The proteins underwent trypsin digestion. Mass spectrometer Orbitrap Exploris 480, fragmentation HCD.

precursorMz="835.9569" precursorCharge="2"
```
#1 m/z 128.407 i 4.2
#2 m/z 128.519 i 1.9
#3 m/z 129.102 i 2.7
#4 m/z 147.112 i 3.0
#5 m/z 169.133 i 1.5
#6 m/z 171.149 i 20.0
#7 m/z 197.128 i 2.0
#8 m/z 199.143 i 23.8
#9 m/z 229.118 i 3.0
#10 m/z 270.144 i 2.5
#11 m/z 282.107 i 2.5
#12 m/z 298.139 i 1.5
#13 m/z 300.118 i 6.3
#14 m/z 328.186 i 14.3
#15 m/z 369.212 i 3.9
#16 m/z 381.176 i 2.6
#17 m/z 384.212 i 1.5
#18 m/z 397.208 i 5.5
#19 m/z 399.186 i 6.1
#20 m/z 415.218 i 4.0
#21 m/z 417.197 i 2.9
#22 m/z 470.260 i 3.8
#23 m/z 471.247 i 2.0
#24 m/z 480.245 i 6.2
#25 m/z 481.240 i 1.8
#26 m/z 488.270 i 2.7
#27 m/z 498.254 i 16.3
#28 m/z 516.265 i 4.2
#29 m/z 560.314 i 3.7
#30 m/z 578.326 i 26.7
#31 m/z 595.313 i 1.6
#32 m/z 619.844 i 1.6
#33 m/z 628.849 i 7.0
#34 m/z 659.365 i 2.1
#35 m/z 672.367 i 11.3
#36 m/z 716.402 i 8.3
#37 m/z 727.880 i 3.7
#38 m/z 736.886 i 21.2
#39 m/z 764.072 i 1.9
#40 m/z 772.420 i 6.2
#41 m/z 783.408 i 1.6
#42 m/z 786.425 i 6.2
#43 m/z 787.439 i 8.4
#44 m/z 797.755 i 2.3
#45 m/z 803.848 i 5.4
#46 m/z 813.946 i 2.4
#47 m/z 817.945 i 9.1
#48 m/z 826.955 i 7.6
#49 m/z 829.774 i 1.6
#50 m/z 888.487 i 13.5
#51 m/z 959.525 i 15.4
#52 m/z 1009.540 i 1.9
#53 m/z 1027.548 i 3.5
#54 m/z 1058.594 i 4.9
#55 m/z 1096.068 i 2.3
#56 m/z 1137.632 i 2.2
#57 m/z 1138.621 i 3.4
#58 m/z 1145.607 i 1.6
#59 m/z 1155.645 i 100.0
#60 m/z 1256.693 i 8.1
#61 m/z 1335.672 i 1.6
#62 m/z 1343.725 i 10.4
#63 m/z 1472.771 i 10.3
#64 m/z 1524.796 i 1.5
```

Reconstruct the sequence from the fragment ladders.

The precursor m/z of 835.9569 at charge 2+ translates to a neutral mass of 1669.899 Da.

Stepping through the y ions from the C-terminus, beginning from water plus a proton (19.018):
y1 147.112: +128.094 = K
y? 560.314: +413.202 = a gap that this step does not resolve
y? 716.402: +156.088 = possibly R, or G + V (order not shown)
y? 787.439: +71.037 = A
y? 888.487: +101.048 = T
y? 959.525: +71.038 = A
y? 1058.594: +99.069 = V
y? 1155.645: +97.051 = P
y? 1256.693: +101.048 = T
y? 1343.725: +87.032 = S
y? 1472.771: +129.046 = E
Step from the final y ion to the whole peptide (MH+): 198.14 = a gap consistent with V + V

b series, reading in from the N-terminus, initial value a proton (1.007):
b2 199.143: +198.136 = a gap consistent with V + V
b3 328.186: +129.043 = E
b4 415.218: +87.032 = S
b5 516.265: +101.047 = T
b? 1524.796: +1008.531 = a gap that this step does not resolve
Last b ion to MH+ minus water: 128.10 = K

Together the steps give {198.136}ESTPVATA{156.088}{413.202}K, with each open stretch written as its mass.

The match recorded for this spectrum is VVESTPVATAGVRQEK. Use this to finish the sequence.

VV accounts for the 198.136 gap (calc. 198.137).
GV accounts for the 156.088 gap (calc. 156.090).
RQE accounts for the 413.202 gap (calc. 413.202).
The whole peptide comes to 1669.900 Da, against 1669.899 measured.

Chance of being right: 99%
Explained peaks:
1155.645 y11
578.326 y11²⁺
199.143 b2
736.886 y14²⁺
171.149 a2
498.254 b5-H2O
959.525 y9
328.186 b3
888.487 y8
672.367 y13²⁺
1343.725 y13
1472.771 y14
787.439 y7
716.402 y6
1256.693 y12
826.955 parent-H2O²⁺
628.849 y12²⁺
786.425 y15²⁺
397.208 b4-H2O
1058.594 y10
516.265 b5
415.218 b4
369.212 int(TPVA)
560.314 y4
727.880 y14-H2O²⁺
1138.621 y11-NH3
229.118 int(VE)
147.112 y1
417.197 int(VEST)
129.102 y1-H2O
488.270 a5
1137.632 y11-H2O
197.128 int(PV)
619.844 y12-H2O²⁺
595.313 b6-H2O
169.133 int(PV-CO)
1524.796 b15